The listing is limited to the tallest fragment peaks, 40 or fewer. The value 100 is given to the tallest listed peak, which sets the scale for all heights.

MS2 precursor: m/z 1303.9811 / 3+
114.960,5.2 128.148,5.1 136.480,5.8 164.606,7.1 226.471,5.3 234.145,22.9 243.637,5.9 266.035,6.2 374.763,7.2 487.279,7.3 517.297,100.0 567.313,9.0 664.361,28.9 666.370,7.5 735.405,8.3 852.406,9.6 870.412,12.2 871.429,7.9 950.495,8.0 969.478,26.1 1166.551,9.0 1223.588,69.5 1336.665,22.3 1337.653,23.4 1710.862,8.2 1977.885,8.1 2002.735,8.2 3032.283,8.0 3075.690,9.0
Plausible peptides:
1) VSEPDLTGAVSSTDSSPLLNEVSSSLIGTDSQAFPSVSK as its M+1 isotope [strong, 90%]
PTMs: none | Formula: C166H270N42O66 | Cleavages seen: 11 of 38 | From protein: Sorbin and SH3 domain-containing protein 1 (SORBS1, Q9BX66) | Location: 258-296 | Species: Homo sapiens | Observed mass: 3908.921 Da (M+1 peak)
Annotation:
114.960,5.2(?) 128.148,5.1(?) 136.480,5.8(?) 164.606,7.1(?) 226.471,5.3(?) 234.145,22.9(y2) 243.637,5.9(?) 266.035,6.2(?) 374.763,7.2(?) 487.279,7.3(?) 517.297,100.0(y5) 567.313,9.0(PLLNE internal) 664.361,28.9(y6) 666.370,7.5(?) 735.405,8.3(y7) 852.406,9.6(b9-H2O) 870.412,12.2(b9) 871.429,7.9(?) 950.495,8.0(y9) 969.478,26.1(b10) 1166.551,9.0(y11) 1223.588,69.5(y12) 1336.665,22.3(y13) 1337.653,23.4(?) 1710.862,8.2(y17) 1977.885,8.1(?) 2002.735,8.2(?) 3032.283,8.0(?) 3075.690,9.0(?)

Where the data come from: The material is from Homo sapiens. Sample details: fraction: 10. Digest: trypsin. Fragment ions were generated by HCD.